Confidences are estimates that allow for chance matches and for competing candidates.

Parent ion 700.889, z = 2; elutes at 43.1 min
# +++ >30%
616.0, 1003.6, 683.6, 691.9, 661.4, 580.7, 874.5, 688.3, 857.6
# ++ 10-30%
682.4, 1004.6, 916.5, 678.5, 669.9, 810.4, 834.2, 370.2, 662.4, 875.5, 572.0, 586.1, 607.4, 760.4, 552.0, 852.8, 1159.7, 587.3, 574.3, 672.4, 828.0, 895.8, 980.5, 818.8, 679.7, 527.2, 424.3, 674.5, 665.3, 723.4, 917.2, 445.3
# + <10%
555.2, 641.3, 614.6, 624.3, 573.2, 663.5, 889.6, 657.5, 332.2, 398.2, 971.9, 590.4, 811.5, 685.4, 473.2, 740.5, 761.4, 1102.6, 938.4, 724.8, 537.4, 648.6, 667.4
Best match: GLAGVENVSELK[+57.0215]K, 0.70
Measured neutral mass: 1399.763 Da
Assigned peaks: 332.2 y_2 +K[+57.0215]K, 445.3 y_3 +L, 574.3 y_4 +E, 661.4 y_5 +S, 760.4 y_6 +V, 874.5 y_7 +N, 1003.6 y_8 +E, 1102.6 y_9 +V, 552.0 y_9^2, 1159.7 y_10 +G, 580.7 y_10^2, 616.0 y_11^2 +A, 672.4 y_12^2 +L, 398.2 b_5, 527.2 b_6 +E, 641.3 b_7 +N, 740.5 b_8 +V, 624.3 b_7-17, 723.4 b_8-17, 810.4 b_9-17, 938.4 b_10-18, 370.2 a_5, 691.9 prec-18^2, 662.4 y_5 M+1, 761.4 y_6 M+1, 811.5 b_9-17 M+1, 875.5 y_7 M+1, 1004.6 y_8 M+1

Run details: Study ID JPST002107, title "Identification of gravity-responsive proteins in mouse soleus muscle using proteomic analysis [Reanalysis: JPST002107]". The biological source of the sample is Mus musculus. Enzyme used for proteolysis: trypsin. The mass spectrometer used was LTQ Orbitrap Elite, with CID as the fragmentation method. Low-resolution MS/MS; allow 0.5 m/z on fragment masses.